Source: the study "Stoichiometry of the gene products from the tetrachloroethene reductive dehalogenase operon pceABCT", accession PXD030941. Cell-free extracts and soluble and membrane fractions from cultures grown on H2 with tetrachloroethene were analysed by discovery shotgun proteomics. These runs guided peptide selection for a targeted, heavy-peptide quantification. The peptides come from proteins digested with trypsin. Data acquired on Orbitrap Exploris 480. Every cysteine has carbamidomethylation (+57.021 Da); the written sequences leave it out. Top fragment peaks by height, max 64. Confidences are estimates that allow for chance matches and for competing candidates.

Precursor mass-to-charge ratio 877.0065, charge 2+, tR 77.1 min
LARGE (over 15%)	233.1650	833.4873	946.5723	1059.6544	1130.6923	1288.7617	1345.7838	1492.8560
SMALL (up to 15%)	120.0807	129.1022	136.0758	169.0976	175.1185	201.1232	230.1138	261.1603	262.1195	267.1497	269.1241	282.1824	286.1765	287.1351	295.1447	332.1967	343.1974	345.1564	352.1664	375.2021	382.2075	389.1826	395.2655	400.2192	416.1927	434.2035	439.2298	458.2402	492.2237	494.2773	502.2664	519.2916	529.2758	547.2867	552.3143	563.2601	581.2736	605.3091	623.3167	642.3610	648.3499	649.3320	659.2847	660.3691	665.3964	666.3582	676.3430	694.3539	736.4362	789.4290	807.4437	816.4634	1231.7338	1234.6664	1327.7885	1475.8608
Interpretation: IFFGGTALIPAIITYR (99%)
Calculated mass: 1751.9974 Da | Precursor mass error: +0.6 ppm | Share of listed intensity explained: 88% | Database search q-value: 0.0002 | Measured neutral mass: 1751.998 Da
What each peak is:
mz,ion
175.1185,y1+
439.2298,y3+
552.3143,y4+
665.3964,y5+
736.4362,y6+
833.4873,y7+
946.5723,y8+
1059.6544,y9+
1130.6923,y10+
1231.7338,y11+
1288.7617,y12+
1345.7838,y13+
1492.8560,y14+
261.1603,b2+
623.3167,b6+
694.3539,b7+
807.4437,b8+
816.4634,y7-NH3+
1327.7885,y13-H2O+
605.3091,b6-H2O+
676.3430,b7-H2O+
789.4290,b8-H2O+
233.1650,a2+
666.3582,a7+
169.0976,int PA
230.1138,int GTA
262.1195,int FGG
267.1497,int FF-CO
282.1824,int IPA
286.1765,int TAL
287.1351,int GGTA
295.1447,int FF
343.1974,int GTAL
352.1664,int FFG
395.2655,int ALIP
120.0807,Imm-F
136.0758,Imm-Y